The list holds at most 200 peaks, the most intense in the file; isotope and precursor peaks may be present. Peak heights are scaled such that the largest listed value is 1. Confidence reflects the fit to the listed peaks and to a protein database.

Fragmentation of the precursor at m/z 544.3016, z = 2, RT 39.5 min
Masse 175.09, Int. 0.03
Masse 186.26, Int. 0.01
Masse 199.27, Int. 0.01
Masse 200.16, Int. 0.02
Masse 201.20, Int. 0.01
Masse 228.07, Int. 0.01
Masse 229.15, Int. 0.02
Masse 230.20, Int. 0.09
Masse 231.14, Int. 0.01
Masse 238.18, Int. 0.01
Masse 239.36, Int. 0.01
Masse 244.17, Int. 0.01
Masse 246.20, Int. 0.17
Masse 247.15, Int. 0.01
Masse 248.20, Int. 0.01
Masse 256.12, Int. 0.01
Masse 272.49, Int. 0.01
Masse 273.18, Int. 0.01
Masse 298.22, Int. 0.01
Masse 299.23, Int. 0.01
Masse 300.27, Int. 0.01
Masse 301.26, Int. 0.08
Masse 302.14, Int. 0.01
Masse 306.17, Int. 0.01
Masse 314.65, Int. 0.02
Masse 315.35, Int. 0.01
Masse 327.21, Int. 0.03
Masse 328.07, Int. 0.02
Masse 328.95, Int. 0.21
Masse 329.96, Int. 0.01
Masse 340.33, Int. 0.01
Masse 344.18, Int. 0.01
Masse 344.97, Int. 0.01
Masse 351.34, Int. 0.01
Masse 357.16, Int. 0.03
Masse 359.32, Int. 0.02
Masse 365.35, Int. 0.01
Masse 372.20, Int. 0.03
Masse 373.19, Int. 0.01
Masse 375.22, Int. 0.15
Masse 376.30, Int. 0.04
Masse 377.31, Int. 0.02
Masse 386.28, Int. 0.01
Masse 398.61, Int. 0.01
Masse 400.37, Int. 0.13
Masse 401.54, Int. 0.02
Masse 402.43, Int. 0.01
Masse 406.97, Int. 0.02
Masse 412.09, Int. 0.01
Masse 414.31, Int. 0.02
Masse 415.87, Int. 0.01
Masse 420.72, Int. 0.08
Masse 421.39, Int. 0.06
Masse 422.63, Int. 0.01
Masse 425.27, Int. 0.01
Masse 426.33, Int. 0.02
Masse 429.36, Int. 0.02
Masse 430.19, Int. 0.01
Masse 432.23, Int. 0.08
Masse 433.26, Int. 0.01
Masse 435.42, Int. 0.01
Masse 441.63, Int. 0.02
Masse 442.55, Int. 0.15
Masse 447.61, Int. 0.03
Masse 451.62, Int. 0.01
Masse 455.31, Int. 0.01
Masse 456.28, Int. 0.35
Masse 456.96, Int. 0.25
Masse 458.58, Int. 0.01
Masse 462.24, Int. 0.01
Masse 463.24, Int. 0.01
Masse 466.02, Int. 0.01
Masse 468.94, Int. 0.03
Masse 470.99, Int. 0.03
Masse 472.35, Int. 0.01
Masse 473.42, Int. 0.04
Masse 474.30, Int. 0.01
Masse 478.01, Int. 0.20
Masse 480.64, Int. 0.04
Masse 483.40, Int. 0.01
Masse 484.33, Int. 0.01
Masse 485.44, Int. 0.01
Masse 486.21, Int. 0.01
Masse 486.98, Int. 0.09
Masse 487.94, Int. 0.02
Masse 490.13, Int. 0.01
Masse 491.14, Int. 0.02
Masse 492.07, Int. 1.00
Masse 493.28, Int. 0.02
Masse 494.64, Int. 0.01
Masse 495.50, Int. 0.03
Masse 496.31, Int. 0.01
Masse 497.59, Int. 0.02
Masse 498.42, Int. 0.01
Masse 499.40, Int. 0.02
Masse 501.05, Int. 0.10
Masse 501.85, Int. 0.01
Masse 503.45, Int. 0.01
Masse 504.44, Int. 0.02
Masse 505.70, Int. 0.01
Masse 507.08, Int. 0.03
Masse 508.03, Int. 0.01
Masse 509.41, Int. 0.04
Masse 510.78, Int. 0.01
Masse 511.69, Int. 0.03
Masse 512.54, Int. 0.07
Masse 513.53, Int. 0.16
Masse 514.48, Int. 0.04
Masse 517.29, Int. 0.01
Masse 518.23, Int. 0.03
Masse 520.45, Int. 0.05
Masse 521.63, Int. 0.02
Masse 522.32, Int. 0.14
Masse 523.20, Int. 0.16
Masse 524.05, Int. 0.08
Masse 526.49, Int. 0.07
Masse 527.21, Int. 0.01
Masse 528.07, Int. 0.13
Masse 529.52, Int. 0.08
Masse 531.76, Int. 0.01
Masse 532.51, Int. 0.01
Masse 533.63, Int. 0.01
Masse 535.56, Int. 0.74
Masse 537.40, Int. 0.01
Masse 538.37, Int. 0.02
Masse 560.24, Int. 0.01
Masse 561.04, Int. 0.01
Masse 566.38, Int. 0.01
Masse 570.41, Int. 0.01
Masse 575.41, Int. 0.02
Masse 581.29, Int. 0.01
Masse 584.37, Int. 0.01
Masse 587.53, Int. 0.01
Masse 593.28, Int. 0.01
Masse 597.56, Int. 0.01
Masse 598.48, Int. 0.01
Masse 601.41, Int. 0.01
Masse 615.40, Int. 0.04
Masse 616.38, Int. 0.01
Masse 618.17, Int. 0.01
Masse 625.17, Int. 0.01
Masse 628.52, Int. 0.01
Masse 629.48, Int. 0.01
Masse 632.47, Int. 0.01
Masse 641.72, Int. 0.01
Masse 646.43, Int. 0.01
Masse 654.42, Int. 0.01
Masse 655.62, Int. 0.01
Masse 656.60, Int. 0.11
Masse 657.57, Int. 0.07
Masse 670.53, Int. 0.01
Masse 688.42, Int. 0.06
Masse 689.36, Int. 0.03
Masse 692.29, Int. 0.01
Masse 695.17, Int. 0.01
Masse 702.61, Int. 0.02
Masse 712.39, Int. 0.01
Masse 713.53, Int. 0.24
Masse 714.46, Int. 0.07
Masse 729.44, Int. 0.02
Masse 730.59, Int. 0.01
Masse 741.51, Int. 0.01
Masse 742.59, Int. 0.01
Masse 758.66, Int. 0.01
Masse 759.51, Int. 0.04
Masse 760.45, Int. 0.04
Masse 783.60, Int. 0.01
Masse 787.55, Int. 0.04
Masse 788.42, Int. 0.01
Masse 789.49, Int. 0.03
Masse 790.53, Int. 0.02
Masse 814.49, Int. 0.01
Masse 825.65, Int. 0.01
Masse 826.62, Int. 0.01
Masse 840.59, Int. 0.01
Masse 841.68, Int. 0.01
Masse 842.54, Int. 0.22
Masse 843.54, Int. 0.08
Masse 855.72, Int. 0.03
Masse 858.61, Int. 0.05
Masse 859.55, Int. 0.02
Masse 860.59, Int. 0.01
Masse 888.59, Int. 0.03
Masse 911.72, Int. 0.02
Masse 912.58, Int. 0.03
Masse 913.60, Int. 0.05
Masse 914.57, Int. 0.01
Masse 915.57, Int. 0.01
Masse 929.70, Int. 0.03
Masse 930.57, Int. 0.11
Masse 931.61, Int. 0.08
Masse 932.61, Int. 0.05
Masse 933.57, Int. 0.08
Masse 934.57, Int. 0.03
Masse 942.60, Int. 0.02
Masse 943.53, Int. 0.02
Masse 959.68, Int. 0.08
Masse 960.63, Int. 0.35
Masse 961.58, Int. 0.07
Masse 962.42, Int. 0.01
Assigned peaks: y1+ +R = 175.09, y3+ +LS = 375.22, y6+ +ESP = 688.42, b3+ +RSR = 400.37, b4+ +E = 529.52, b6+ +SP = 713.53, p-H2O++ = 535.56, y3+ M+1 = 376.30, b3+ M+1 = 401.54, y6+ M+1 = 689.36, b6+ M+1 = 714.46
Proposed peptide: RSRESPLSR
How sure: about even
Could also be: [+229.1629]-AVPTDEAR (less likely)
More than one peptide fits the precursor and some of the fragments.
Observed mass: 1086.589 Da

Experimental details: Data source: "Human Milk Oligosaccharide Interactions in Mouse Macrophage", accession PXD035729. In terms of species, the sample is from Mus musculus. Recorded for this sample: strain: RAW 264.7; material: macrophage cells; extract: streptavidin enrichment of probe-crosslinked proteins. Protease used: trypsin. Fragmentation type: CID. MS2 resolution: low (0.5 m/z tolerance).